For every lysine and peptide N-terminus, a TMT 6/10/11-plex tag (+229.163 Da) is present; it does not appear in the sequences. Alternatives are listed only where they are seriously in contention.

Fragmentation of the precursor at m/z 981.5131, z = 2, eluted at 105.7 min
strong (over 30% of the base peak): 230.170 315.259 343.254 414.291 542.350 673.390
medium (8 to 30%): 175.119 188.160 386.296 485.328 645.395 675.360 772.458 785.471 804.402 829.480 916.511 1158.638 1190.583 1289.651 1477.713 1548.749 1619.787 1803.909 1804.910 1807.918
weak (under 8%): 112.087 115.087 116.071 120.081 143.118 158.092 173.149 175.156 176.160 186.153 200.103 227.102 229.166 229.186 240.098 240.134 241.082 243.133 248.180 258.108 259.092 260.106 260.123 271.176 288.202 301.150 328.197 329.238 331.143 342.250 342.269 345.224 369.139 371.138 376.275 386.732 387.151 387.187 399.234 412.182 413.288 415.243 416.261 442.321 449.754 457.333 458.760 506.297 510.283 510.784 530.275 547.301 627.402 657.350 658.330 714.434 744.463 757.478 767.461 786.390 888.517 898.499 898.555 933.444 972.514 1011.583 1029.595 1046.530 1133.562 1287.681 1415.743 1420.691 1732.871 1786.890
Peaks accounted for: y1 +R 175.119; y2 +L 288.202; y3 +G 345.224; y4 +A 416.261; y5 +M 547.301; y6 +Q 675.360; y7 +E 804.402; y8 +E 933.444; y9 +L 1046.530; y10 +S 1133.562; y11 +G 1190.583; y12 +V 1289.651; y13 +M 1420.691; y14 +G 1477.713; y15 +A 1548.749; y16 +A 1619.787; b1 +L 343.254; b2 +A 414.291; b3 +A 485.328; b4 +G 542.350; b5 +M 673.390; b6 +V 772.458; b7 +G 829.480; b8 +S 916.511; b9 +L 1029.595; b10 +E 1158.638; b11 +E 1287.681; b12 +Q 1415.743; y1-NH3 158.092; y2-NH3 271.176; y3-NH3 328.197; y4-NH3 399.234; y5-NH3 530.275; y6-NH3 658.330; y7-H2O 786.390; b8-H2O 898.499; b9-H2O 1011.583; a1 315.259; a2 386.296; a3 457.333; a5 645.395; a6 744.463; a8 888.517; precursor-H2O++ 972.514; internal AAG 200.103; internal EQ-H2O 240.098; internal EE-H2O 241.082; internal LE 243.133; internal EQ 258.108; internal EE 259.092; internal QM 260.106; internal QMA 331.143; internal EEQ-H2O 369.139; internal EEQ 387.151; internal GSLE 387.187; immonium R-NH3 112.087; whole tag 230.170
ID: LAAGMVGSLEEQMAGLR
Estimated confidence: 99%
Other candidates: none
Precursor error: -8.2 ppm
Matched intensity: 79%
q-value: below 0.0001
Protein match: Actinin alpha 3 (ACTN3, E7D103)
Protein positions: 671-687

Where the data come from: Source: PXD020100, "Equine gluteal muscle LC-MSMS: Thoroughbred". The sample was sourced from Equus caballus. Experimental condition: strain: Thoroughbred; material: gluteus medius muscle; mixed groups: 5 RER-susceptible and 5 control horses in one TMT11 multiplex. Digest: trypsin. MS/MS acquired on Q Exactive HF.